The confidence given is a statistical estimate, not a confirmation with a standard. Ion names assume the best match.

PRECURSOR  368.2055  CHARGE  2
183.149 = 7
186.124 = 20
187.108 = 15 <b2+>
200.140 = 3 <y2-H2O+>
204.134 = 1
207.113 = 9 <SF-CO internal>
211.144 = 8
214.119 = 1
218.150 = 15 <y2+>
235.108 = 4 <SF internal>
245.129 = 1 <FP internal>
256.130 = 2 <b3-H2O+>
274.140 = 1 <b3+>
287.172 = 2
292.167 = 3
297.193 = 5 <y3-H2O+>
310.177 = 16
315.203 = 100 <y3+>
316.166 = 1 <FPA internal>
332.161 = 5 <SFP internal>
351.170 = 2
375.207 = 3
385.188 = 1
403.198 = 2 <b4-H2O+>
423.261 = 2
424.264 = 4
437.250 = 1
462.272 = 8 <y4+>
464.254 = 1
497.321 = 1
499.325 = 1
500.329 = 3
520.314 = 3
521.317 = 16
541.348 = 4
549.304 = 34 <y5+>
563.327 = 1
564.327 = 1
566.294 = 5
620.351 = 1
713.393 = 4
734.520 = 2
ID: SVSFPAK
Estimated probability: 98%
Molecular formula: C34H54N8O10 | Theoretical neutral mass: 734.3963 Da | Explained intensity: 64% | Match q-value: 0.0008 | Protein match: Acetyl-CoA carboxylase, mitochondrial (HFA1, P32874) | Protein positions: 938-944 | Organism: Saccharomyces cerevisiae | Stretches of unproven order: S1-V2, A6-K7

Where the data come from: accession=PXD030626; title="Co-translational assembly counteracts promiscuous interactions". Sample species: Saccharomyces cerevisiae. Digestion protease: trypsin. The spectra were recorded on Orbitrap Fusion Lumos. Multiply charged fragments may be listed at their singly charged m/z, since the data were charge-deconvoluted.